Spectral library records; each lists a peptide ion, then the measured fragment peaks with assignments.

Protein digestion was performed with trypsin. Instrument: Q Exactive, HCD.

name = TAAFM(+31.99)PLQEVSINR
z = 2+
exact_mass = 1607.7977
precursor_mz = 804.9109
120.081:221 <imm F>
129.102:131
136.076:171
143.118:84
147.113:105
159.113:69
173.092:151 <b2>
173.128:159
175.119:261 <y1>
185.165:134
187.108:124
187.144:161
197.128:129
199.180:124
201.123:121
213.159:112
215.139:261
227.175:101
228.134:137
242.149:74
243.108:140
244.129:159 <b3>
254.150:74
310.212:149
311.105:77
360.194:74
382.141:104 <internal AFM(+31.99)>
428.258:94
442.268:103
489.277:138 <y4>
520.275:87
528.296:147 <y9++>
570.326:101
576.275:73
637.333:78
667.343:136
717.388:130 <y6>
733.377:105
734.344:279
796.396:143 <precursor-NH3++>
831.463:129
833.410:253
834.470:137
845.446:95 <y7>
874.447:110
905.525:158
932.479:98
943.443:76
989.479:76
1023.483:83
1033.531:78
1034.552:91
1040.503:999
1055.583:583 <y9>
1091.585:297
1097.530:127
1134.574:99
1151.542:121
1162.611:97
1218.614:146 <y10>
1225.588:83
1249.654:182
1282.602:188
1433.757:362
END
Match confidence: 0.90